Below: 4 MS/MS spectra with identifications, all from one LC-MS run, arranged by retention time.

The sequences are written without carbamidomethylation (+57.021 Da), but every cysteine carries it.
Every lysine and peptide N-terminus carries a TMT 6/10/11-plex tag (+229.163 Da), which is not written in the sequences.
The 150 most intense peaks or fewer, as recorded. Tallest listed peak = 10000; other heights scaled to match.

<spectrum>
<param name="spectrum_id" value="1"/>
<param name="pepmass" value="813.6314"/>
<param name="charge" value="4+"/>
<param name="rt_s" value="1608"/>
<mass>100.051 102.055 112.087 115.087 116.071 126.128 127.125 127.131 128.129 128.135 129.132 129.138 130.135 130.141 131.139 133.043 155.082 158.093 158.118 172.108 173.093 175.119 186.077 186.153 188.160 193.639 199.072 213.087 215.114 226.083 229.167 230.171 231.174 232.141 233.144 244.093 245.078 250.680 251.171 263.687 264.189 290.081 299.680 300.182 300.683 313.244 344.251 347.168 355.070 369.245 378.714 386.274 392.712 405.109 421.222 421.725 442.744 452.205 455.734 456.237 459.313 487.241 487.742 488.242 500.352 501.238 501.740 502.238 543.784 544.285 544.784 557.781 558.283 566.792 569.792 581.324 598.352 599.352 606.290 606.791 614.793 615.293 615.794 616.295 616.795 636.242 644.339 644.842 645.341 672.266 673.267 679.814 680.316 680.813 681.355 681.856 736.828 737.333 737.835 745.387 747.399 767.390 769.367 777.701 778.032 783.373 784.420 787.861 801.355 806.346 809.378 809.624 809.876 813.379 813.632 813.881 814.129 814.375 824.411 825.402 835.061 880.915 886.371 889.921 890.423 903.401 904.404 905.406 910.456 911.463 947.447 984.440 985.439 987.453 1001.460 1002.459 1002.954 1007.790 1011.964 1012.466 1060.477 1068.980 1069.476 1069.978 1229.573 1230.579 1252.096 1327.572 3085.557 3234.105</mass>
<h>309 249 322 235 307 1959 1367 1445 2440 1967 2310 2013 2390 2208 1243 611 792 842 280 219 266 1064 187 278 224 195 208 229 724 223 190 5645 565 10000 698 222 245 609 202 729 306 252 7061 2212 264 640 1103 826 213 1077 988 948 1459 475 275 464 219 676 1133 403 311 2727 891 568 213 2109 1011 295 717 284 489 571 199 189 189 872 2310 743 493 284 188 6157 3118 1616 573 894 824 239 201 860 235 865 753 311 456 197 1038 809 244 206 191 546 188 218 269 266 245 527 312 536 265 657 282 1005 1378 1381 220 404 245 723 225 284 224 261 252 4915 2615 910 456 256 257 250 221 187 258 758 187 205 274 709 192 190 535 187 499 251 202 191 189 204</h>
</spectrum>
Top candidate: RPDGEGCIDENECQTKPGICEN[+0.9840]GR picked at isotope +1 (confidence 90%)
Assignments:
  175.119 y_1
  232.141 y_2
  347.168 y_3
  636.242 y_5
  806.346 y_7
  903.401 y_8
  452.205 y_8²⁺
  681.355 y_10²⁺
  745.387 y_11²⁺
  825.402 y_12²⁺
  889.921 y_13²⁺
  1068.980 y_16²⁺
  386.274 b_1
  193.639 b_1²⁺
  598.352 b_3
  299.680 b_3²⁺
  784.420 b_5
  392.712 b_5²⁺
  421.222 b_6²⁺
  1001.460 b_7
  501.238 b_7²⁺
  557.781 b_8²⁺
  1229.573 b_9
  615.293 b_9²⁺
  679.814 b_10²⁺
  801.355 b_12²⁺
  783.373 b_16³⁺
  158.093 y_1-NH3
  215.114 y_2-NH3
  886.371 y_8-NH3
  880.915 y_13-H2O²⁺
  1002.459 y_15-H2O²⁺
  581.324 b_3-NH3
  767.390 b_5-NH3
  824.411 b_6-NH3
  984.440 b_7-NH3
  606.290 b_9-H2O²⁺
  813.379 precursor⁴⁺
  155.082 int. PG
  213.087 int. PD
  226.083 int. EN-H2O
  244.093 int. EN
  245.078 int. DE
  290.081 int. EC
  405.109 int. CEN[+0.9840]
  459.313 int. TK
  672.266 int. PGICEN[+0.9840]
  747.399 int. CQTK
  102.055 immonium E
  112.087 immonium R-NH3
  133.043 immonium C(cam)
  230.171 tag ion
  126.128 reporter
  127.125 reporter
  127.131 reporter
  128.129 reporter
  128.135 reporter
  129.132 reporter
  129.138 reporter
  130.135 reporter
  130.141 reporter
  131.139 reporter
  231.174 tag ion iso1
  233.144 y_2 iso1
  300.182 b_3²⁺ iso1
  300.683 b_3²⁺ iso2
  421.725 b_6²⁺ iso1
  501.740 b_7²⁺ iso1
  502.238 b_7²⁺ iso2
  558.283 b_8²⁺ iso1
  599.352 b_3 iso1
  606.791 b_9-H2O²⁺ iso1
  615.794 b_9²⁺ iso1
  616.295 b_9²⁺ iso2
  616.795 b_9²⁺ iso3
  673.267 int. PGICEN[+0.9840] iso1
  680.316 b_10²⁺ iso1
  680.813 b_10²⁺ iso2
  681.856 y_10²⁺ iso1
  813.632 precursor⁴⁺ iso1
  813.881 precursor⁴⁺ iso2
  814.129 precursor⁴⁺ iso3
  890.423 y_13²⁺ iso1
  904.404 y_8 iso1
  905.406 y_8 iso2
  985.439 b_7-NH3 iso1
  1002.954 y_15-H2O²⁺ iso1
  1069.476 y_16²⁺ iso1
  1069.978 y_16²⁺ iso2
  1230.579 b_9 iso1

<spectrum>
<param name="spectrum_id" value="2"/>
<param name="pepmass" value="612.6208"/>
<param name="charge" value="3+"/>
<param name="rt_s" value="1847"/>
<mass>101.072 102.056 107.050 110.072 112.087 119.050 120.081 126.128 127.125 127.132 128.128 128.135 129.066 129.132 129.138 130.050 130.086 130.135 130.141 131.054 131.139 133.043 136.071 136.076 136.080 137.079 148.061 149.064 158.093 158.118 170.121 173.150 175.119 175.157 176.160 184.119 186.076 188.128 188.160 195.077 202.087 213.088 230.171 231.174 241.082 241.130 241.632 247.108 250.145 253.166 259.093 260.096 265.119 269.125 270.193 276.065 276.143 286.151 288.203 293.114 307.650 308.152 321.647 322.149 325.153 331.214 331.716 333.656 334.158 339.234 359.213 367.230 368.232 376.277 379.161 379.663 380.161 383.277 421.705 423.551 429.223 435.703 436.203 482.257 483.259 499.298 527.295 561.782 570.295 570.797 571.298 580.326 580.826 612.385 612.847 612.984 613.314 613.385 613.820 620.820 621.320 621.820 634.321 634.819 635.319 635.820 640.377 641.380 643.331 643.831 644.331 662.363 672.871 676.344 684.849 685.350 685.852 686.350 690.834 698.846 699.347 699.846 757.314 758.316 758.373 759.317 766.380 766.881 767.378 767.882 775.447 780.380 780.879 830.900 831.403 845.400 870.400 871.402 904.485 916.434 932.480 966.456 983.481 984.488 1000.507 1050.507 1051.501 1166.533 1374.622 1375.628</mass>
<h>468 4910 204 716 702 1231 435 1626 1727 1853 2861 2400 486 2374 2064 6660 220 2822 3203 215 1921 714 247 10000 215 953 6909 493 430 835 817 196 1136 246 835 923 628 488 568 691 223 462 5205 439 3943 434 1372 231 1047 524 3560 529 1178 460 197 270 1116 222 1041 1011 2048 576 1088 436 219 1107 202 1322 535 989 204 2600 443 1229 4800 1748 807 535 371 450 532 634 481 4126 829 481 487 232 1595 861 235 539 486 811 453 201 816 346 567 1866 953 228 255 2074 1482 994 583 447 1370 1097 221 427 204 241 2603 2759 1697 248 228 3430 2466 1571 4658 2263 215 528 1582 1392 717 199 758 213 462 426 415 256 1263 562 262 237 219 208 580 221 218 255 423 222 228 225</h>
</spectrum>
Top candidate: HDCDLLREQYEE (confidence 99%)
Assignments:
  148.061 y_1
  966.456 y_7
  367.230 b_1
  184.119 b_1²⁺
  482.257 b_2
  241.632 b_2²⁺
  321.647 b_3²⁺
  757.314 b_4
  379.161 b_4²⁺
  870.400 b_5
  435.703 b_5²⁺
  983.481 b_6
  570.295 b_7²⁺
  634.819 b_8²⁺
  698.846 b_9²⁺
  780.380 b_10²⁺
  130.050 y_1-H2O
  259.093 y_2-H2O
  561.782 b_7-NH3²⁺
  339.234 a_1
  265.119 int. YE-CO
  270.193 int. LR
  276.065 int. DC
  286.151 int. RE
  293.114 int. YE
  383.277 int. LLR
  527.295 int. LREQ
  101.072 immonium Q
  102.056 immonium E
  110.072 immonium H
  112.087 immonium R-NH3
  133.043 immonium C(cam)
  136.076 immonium Y
  230.171 tag ion
  126.128 reporter
  127.125 reporter
  127.132 reporter
  128.128 reporter
  128.135 reporter
  129.132 reporter
  129.138 reporter
  130.135 reporter
  130.141 reporter
  131.139 reporter
  137.079 immonium Y iso1
  149.064 y_1 iso1
  231.174 tag ion iso1
  260.096 y_2-H2O iso1
  322.149 b_3²⁺ iso1
  368.232 b_1 iso1
  379.663 b_4²⁺ iso1
  380.161 b_4²⁺ iso2
  436.203 b_5²⁺ iso1
  483.259 b_2 iso1
  570.797 b_7²⁺ iso1
  571.298 b_7²⁺ iso2
  635.319 b_8²⁺ iso1
  635.820 b_8²⁺ iso2
  699.347 b_9²⁺ iso1
  699.846 b_9²⁺ iso2
  758.316 b_4 iso1
  759.317 b_4 iso2
  871.402 b_5 iso1
  984.488 b_6 iso1

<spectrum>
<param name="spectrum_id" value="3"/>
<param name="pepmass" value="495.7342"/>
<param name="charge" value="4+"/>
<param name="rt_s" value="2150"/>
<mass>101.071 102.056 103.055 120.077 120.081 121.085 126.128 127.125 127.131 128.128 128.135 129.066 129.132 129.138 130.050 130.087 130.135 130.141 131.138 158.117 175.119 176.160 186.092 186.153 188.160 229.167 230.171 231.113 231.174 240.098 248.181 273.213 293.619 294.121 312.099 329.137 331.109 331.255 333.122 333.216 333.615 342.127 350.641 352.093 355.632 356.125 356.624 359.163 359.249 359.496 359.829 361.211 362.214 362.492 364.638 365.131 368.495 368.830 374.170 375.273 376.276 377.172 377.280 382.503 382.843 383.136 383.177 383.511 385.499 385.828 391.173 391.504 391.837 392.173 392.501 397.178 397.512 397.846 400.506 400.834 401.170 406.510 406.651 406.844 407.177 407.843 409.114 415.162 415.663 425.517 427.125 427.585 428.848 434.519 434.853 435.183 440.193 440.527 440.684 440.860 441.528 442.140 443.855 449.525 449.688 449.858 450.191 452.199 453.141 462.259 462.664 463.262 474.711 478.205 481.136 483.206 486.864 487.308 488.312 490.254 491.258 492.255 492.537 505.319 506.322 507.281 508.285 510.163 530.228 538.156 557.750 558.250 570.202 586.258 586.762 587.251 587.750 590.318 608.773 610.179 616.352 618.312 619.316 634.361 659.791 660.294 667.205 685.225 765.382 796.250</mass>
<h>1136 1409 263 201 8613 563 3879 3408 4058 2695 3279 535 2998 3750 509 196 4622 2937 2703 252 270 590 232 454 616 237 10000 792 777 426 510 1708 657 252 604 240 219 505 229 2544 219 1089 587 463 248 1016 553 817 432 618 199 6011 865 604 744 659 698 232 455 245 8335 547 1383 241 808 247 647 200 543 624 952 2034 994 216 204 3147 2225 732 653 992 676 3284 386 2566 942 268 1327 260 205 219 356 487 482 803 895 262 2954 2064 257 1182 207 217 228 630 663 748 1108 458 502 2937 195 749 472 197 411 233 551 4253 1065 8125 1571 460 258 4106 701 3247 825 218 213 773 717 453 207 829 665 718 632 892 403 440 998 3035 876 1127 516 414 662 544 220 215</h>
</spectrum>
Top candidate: MEQFTAQNEEEK + a calcium ion in place of two protons (+37.947 Da) (site open) (confidence 90%)
Assignments:
  376.276 y_1
  505.319 y_2
  634.361 y_3
  557.750 y_7²⁺
  361.211 b_1
  490.254 b_2
  618.312 b_3
  765.382 b_4
  359.249 y_1-NH3
  487.308 y_2-H2O
  616.352 y_3-H2O
  449.688 y_5-NH3²⁺
  333.216 a_1
  462.259 a_2
  590.318 a_3
  481.136 int. AQNE[+37.9469]
  101.071 immonium Q
  102.056 immonium E
  120.081 immonium F
  230.171 tag ion
  126.128 reporter
  127.125 reporter
  127.131 reporter
  128.128 reporter
  128.135 reporter
  129.132 reporter
  129.138 reporter
  130.135 reporter
  130.141 reporter
  131.138 reporter
  121.085 immonium F iso1
  231.174 tag ion iso1
  362.214 b_1 iso1
  377.280 y_1 iso1
  463.262 a_2 iso1
  488.312 y_2-H2O iso1
  491.258 b_2 iso1
  506.322 y_2 iso1
  558.250 y_7²⁺ iso1
  619.316 b_3 iso1

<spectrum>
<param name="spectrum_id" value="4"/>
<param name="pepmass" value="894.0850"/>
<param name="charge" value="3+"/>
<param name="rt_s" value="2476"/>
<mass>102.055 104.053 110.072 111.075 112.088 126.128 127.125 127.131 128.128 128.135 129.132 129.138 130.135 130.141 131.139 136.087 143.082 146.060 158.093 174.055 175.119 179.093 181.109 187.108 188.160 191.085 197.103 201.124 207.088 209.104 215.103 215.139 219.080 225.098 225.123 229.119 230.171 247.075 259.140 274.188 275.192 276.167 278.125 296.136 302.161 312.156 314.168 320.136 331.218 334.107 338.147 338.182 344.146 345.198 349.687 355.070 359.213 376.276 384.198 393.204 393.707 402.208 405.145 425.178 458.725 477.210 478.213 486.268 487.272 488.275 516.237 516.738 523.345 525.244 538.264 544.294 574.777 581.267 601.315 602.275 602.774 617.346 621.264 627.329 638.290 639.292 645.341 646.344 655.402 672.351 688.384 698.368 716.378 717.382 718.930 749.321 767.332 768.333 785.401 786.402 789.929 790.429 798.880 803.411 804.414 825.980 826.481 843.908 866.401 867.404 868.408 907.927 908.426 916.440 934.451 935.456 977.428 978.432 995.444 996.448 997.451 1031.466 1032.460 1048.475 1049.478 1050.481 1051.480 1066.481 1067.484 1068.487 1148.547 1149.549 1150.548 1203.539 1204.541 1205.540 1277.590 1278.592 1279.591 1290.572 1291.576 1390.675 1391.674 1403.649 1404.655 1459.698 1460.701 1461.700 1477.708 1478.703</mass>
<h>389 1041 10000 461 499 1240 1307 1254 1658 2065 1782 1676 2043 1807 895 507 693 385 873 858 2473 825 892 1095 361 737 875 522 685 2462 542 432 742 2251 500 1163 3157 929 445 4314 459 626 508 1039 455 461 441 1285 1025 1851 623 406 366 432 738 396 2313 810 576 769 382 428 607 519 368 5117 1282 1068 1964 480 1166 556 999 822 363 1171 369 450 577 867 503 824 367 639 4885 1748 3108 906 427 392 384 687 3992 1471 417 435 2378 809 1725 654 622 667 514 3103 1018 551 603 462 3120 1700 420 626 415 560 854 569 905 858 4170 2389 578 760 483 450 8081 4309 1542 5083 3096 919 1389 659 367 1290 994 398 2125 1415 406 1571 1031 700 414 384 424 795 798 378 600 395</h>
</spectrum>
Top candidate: EQGTASMDVELSHAEVEGSW[+31.9898]TR (confidence 90%)
Assignments:
  175.119 y_1
  276.167 y_2
  581.267 y_4
  638.290 y_5
  767.332 y_6
  866.401 y_7
  995.444 y_8
  1066.481 y_9
  1203.539 y_10
  602.275 y_10²⁺
  1290.572 y_11
  1403.649 y_12
  359.213 b_1
  487.272 b_2
  544.294 b_3
  645.341 b_4
  716.378 b_5
  803.411 b_6
  934.451 b_7
  1049.478 b_8
  1148.547 b_9
  1277.590 b_10
  1390.675 b_11
  1477.708 b_12
  907.927 b_15²⁺
  158.093 y_1-NH3
  259.140 y_2-NH3
  477.210 y_3-NH3
  621.264 y_5-NH3
  749.321 y_6-H2O
  977.428 y_8-H2O
  1048.475 y_9-H2O
  627.329 b_4-H2O
  698.368 b_5-H2O
  785.401 b_6-H2O
  916.440 b_7-H2O
  1031.466 b_8-H2O
  1459.698 b_12-H2O
  798.880 b_13-H2O²⁺
  331.218 a_1
  617.346 a_4
  688.384 a_5
  181.109 int. HA-CO
  187.108 int. DV-CO
  191.085 int. SM-CO
  197.103 int. SH-CO
  201.124 int. LS
  207.088 int. SH-H2O
  209.104 int. HA
  215.103 int. DV
  219.080 int. SM
  225.098 int. SH
  229.119 int. VE
  247.075 int. MD
  278.125 int. SHA-H2O
  296.136 int. SHA
  320.136 int. HAE-H2O
  334.107 int. SMD
  338.147 int. HAE
  338.182 int. LSH
  344.146 int. DVE
  405.145 int. ASMD
  425.178 int. SHAE
  102.055 immonium E
  104.053 immonium M
  110.072 immonium H
  112.088 immonium R-NH3
  230.171 tag ion
  126.128 reporter
  127.125 reporter
  127.131 reporter
  128.128 reporter
  128.135 reporter
  129.132 reporter
  129.138 reporter
  130.135 reporter
  130.141 reporter
  131.139 reporter
  111.075 immonium H iso1
  478.213 y_3-NH3 iso1
  488.275 b_2 iso1
  602.774 y_10²⁺ iso1
  639.292 y_5 iso1
  646.344 b_4 iso1
  717.382 b_5 iso1
  768.333 y_6 iso1
  786.402 b_6-H2O iso1
  804.414 b_6 iso1
  867.404 y_7 iso1
  868.408 y_7 iso2
  908.426 b_15²⁺ iso1
  935.456 b_7 iso1
  978.432 y_8-H2O iso1
  996.448 y_8 iso1
  997.451 y_8 iso2
  1050.481 b_8 iso1
  1051.480 b_8 iso2
  1067.484 y_9 iso1
  1068.487 y_9 iso2
  1149.549 b_9 iso1
  1150.548 b_9 iso2
  1204.541 y_10 iso1
  1205.540 y_10 iso2
  1278.592 b_10 iso1
  1279.591 b_10 iso2
  1291.576 y_11 iso1
  1391.674 b_11 iso1
  1404.655 y_12 iso1
  1460.701 b_12-H2O iso1
  1461.700 b_12-H2O iso2
  1478.703 b_12 iso1

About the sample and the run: The sample under study is from Mus musculus. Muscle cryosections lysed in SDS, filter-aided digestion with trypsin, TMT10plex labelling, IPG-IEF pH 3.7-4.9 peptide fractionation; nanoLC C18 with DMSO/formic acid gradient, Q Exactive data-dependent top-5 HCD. Recorded for this sample: strain: C57BL/6 background; material: tibialis anterior muscle; health: mixed: healthy and Duchenne muscular dystrophy models; time: 80 weeks of age; multiplexed genotypes: wild type, mdx, mdx52 (3 mice each); fraction: IEF fraction 28. The protein sample was treated with trypsin for digestion. Instrument: Q Exactive; fragmentation: HCD.